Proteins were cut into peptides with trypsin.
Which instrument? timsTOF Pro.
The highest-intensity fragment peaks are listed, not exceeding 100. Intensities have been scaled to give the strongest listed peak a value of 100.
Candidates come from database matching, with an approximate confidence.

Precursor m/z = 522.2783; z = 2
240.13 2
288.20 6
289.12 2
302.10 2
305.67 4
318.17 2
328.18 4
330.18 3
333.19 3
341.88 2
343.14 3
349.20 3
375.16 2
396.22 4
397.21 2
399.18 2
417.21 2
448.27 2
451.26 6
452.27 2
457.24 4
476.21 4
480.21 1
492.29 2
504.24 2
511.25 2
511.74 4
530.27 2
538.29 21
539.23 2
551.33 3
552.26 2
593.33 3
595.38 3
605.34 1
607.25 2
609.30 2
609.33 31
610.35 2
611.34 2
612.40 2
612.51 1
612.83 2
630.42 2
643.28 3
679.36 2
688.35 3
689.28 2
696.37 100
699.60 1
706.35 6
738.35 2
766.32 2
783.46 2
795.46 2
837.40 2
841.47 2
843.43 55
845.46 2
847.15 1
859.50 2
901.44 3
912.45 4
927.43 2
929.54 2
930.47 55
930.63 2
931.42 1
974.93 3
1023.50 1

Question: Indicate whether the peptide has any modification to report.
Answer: No, none.

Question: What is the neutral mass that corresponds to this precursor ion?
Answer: From (m/z − 1.00728) × 2 we get 1042.542 Da.

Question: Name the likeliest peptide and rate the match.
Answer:
* LSFSASYIR (confidence 99%)

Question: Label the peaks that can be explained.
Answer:
288.20	y2
330.18	b3-18
417.21	b4-18
451.26	y3
538.29	y4
609.33	y5
696.37	y6
738.35	b7-18
843.43	y7
912.45	y8-18
930.47	y8

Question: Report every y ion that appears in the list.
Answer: y2, y3, y4, y5, y6, y7 and y8.

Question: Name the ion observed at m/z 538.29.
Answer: The peak at m/z 538.29 is assigned to y4, which represents the last 4 residues (SYIR), charge 1+.

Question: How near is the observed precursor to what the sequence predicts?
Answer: The calculated value is m/z 522.2796, and the resulting error is -2.6 ppm.

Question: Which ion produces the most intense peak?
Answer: m/z 696.37 is y6: the last 6 residues (SASYIR), charge 1+.